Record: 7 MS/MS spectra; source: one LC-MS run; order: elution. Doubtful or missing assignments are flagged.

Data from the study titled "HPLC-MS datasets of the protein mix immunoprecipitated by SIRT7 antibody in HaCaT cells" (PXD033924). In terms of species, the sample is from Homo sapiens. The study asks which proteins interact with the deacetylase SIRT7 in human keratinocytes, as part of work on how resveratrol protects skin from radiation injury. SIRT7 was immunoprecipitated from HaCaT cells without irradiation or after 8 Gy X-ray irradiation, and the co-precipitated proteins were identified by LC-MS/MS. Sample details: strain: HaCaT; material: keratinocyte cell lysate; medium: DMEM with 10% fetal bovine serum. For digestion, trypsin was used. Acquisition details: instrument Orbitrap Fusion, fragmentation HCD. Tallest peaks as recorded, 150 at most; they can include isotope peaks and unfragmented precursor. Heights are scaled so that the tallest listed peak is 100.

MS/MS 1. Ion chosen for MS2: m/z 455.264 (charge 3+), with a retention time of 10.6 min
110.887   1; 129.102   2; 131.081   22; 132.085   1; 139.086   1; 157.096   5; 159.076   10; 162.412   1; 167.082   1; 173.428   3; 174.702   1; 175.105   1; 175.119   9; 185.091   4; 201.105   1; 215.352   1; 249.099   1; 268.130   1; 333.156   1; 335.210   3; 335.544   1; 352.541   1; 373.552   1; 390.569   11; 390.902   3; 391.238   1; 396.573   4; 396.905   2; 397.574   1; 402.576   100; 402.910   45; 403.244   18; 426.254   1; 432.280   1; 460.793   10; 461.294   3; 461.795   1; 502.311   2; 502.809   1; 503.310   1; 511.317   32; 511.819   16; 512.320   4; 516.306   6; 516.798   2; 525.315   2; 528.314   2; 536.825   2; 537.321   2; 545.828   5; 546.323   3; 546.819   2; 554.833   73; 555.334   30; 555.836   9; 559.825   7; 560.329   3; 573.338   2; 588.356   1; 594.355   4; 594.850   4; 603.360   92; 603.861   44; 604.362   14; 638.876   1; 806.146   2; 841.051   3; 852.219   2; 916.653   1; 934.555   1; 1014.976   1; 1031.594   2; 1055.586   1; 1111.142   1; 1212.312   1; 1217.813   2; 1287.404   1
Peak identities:
129.10 → GV-28 internal
131.08 → a2
132.09 → a2 13C
157.10 → GV internal
159.08 → b2
167.08 → PS-18 internal
175.12 → y1
185.09 → PS internal
402.58 → y11^3
402.91 → y11^3 13C
403.24 → y11^3 13C2
426.25 → y12^3
432.28 → y7^2
460.79 → y8^2
461.29 → y8^2 13C
461.80 → y8^2 13C2
502.31 → y9-18^2
502.81 → y9-18^2 13C
503.31 → y9-18^2 13C2
511.32 → y9^2
511.82 → y9^2 13C
512.32 → y9^2 13C2
545.83 → y10-18^2
546.32 → y10-17^2
554.83 → y10^2
555.33 → y10^2 13C
555.84 → y10^2 13C2
594.36 → y11-18^2
603.36 → y11^2
603.86 → y11^2 13C
604.36 → y11^2 13C2
638.88 → y12^2
Ranked matches: {"SAPSTGGVK[+42.0470]KPHR": "45%", "SAPSTGGVKK[+42.0470]PHR": "45%", "something else": "10%"}
The doubt is over which residue is modified.
Protein's organism: Homo sapiens

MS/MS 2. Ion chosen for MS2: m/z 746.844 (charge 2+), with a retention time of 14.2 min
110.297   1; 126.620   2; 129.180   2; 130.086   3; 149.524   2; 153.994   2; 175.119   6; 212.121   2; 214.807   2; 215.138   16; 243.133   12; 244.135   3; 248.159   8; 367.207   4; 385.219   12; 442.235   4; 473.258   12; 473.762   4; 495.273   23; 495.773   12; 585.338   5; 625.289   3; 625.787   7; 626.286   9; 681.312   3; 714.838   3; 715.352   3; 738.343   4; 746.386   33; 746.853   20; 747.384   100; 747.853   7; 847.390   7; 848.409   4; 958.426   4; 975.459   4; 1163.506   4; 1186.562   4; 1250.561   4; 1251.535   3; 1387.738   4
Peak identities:
130.09 → y1-17
215.14 → a2
243.13 → b2
244.14 → b2 13C
248.16 → y2
367.21 → y3-18
385.22 → y3
585.34 → y5
625.79 → y11^2
626.29 → y11^2 13C
714.84 → prec-64^2
715.35 → y6-17
738.34 → prec-17^2
847.39 → y7
958.43 → y8-17
975.46 → y8
1163.51 → y10
1250.56 → y11
Ranked matches: {"LESGMQN[+0.9840]M[+15.9949]SIHTK": "98%"}
Protein's organism: Homo sapiens

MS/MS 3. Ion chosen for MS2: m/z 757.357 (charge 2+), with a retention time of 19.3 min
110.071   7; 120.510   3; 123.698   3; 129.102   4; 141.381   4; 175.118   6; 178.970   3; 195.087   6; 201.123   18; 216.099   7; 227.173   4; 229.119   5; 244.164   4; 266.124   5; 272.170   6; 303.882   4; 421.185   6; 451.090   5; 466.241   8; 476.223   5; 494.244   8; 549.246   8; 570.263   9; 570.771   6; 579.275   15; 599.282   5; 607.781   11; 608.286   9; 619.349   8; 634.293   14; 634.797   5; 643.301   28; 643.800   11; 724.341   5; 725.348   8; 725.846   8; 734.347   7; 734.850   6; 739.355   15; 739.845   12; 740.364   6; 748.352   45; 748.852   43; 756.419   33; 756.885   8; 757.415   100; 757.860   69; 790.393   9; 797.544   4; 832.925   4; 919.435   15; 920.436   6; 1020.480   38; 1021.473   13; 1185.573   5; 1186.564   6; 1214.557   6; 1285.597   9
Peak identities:
110.07 → immonium H
175.12 → y1
195.09 → GH internal
201.12 → a2
229.12 → b2
266.12 → AGH internal
421.19 → y3
466.24 → a5
476.22 → b5-18
494.24 → b5
549.25 → y4
570.26 → y9-18^2
579.28 → y9^2
607.78 → y10^2
608.29 → y10^2 13C
634.29 → y11-18^2
634.80 → y11-18^2 13C
643.30 → y11^2
643.80 → y11^2 13C
748.35 → prec-18^2
748.85 → prec-18^2 13C
790.39 → y6
919.44 → y7
920.44 → y7 13C
1020.48 → y8
1214.56 → y10
1285.60 → y11
Ranked matches: {"EVAGHTEQLQMS[+27.9949]R": "90%"}
Protein's organism: Homo sapiens

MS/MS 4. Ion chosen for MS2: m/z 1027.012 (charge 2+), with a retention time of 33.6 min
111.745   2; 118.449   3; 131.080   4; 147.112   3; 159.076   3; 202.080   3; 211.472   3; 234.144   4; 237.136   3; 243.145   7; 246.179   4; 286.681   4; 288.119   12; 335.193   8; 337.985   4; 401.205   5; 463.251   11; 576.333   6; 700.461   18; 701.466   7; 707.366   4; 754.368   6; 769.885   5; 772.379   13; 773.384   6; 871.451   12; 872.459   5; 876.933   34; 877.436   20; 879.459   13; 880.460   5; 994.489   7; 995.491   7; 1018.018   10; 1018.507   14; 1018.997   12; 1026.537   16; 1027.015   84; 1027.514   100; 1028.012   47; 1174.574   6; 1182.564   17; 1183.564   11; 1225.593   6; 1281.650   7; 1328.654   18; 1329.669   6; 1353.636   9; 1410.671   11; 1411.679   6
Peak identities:
131.08 → a2
147.11 → y1
159.08 → b2
234.14 → y2
243.15 → NK internal
288.12 → b3
335.19 → y3
401.21 → b4
463.25 → y4
576.33 → y5
707.37 → y6
754.37 → b7-18
769.89 → y14^2
772.38 → b7
773.38 → b7 13C
871.45 → b8
872.46 → b8 13C
879.46 → y8
880.46 → y8 13C
994.49 → y9
995.49 → y9 13C
1018.02 → prec-18^2
1018.51 → prec-17^2
1027.02 → prec^2
1027.51 → prec^2 13C
1028.01 → prec^2 13C2
1174.57 → b11
1182.56 → y11
1183.56 → y11 13C
1281.65 → y12
1410.67 → y13
1411.68 → y13 13C
Ranked matches: {"SAELNKEVSTN[+0.9840]TAMIQTSK": "99%"}
Protein's organism: Homo sapiens

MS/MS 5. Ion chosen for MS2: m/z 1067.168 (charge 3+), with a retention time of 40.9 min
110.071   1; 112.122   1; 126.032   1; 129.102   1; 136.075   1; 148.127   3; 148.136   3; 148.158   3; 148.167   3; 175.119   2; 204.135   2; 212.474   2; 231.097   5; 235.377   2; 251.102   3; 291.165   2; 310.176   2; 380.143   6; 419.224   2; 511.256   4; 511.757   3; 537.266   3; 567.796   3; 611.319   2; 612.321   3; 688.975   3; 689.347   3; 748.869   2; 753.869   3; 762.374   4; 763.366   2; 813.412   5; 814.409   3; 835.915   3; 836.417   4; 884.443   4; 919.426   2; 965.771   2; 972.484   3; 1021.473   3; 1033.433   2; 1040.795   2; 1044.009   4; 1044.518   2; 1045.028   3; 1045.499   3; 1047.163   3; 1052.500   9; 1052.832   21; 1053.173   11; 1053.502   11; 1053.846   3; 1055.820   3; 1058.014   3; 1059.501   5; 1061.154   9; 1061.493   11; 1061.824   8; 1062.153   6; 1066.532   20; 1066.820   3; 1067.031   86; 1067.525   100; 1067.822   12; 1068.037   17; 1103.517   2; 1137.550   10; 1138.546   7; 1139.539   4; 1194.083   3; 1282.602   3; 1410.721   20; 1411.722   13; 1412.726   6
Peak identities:
110.07 → immonium H
175.12 → y1
511.26 → b9^2
511.76 → b9^2 13C
537.27 → y5
567.80 → b10^2
611.32 → b11^2
689.35 → b13-18^2
753.87 → b14-17^2
762.37 → b14^2
813.41 → b7
814.41 → b7 13C
835.92 → b15^2
836.42 → b15^2 13C
884.44 → b8
1059.50 → b20^2
1061.15 → prec-17^3
1061.49 → prec-17^3 13C
1061.82 → prec-17^3 13C2
1062.15 → prec-17^3 13C3
Ranked matches: {"RLLEGEDAHLSSSQFSSGSQ[+0.9840]SSRDVTSSSR picked at isotope +1": "75%", "RLLEGEDAHLSSSQFSSGSQSSRDVTSSSR picked at isotope +2": "10%", "something else": "15%"}
Deamidation and a 13C precursor both add about 1 Da.
Protein's organism: Homo sapiens

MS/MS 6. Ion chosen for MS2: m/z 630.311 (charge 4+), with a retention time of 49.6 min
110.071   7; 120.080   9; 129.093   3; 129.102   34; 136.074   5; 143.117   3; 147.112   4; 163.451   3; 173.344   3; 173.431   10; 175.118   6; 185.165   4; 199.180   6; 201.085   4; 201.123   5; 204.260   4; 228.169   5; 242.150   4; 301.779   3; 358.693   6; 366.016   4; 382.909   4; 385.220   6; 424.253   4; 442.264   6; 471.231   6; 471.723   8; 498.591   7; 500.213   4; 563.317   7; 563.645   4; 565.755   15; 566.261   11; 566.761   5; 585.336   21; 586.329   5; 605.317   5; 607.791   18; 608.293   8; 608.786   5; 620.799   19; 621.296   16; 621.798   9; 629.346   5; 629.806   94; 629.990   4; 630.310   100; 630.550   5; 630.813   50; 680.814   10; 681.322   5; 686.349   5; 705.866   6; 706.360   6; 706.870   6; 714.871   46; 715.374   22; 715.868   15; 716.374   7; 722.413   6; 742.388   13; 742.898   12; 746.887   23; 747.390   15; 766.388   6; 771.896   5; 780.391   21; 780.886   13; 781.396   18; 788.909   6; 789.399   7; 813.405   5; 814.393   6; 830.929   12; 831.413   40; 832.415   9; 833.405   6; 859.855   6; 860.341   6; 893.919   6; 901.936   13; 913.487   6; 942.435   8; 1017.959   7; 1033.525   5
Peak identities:
110.07 → immonium H
129.10 → y1-18
147.11 → y1
201.12 → SI internal
358.69 → y6^2
385.22 → y3
471.23 → y8-18^2
471.72 → y8-17^2
565.76 → y10-17^2
566.26 → y10-17^2 13C
566.76 → y10-17^2 13C2
585.34 → y5
608.79 → y11-18^2
630.31 → prec^4
686.35 → b12^2
705.87 → b13-18^2
714.87 → b13^2
715.37 → b13^2 13C
780.39 → b14^2
780.89 → b14^2 13C
813.41 → y7-18
831.41 → y7
832.42 → y7 13C
901.94 → b16^2
942.44 → y8-17
1017.96 → y18^2
Ranked matches: {"KLLEGEESRLESGMQN[+0.9840]MSIHTK": "90%"}
Protein's organism: Homo sapiens

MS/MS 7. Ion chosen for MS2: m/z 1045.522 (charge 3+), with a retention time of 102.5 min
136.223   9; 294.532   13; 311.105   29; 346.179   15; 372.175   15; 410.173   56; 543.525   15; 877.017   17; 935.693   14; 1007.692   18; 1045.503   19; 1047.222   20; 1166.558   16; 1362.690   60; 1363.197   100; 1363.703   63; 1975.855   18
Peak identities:
311.11 → b2
346.18 → b3-64
410.17 → b3
1362.69 → y25^2
1363.20 → y25^2 13C
1363.70 → y25^2 13C2
Ranked matches: {"M[+15.9949]YVPALIFGQLLTSSNYDDDEKKVTGGR picked at isotope +1": "60%", "something else": "40%"}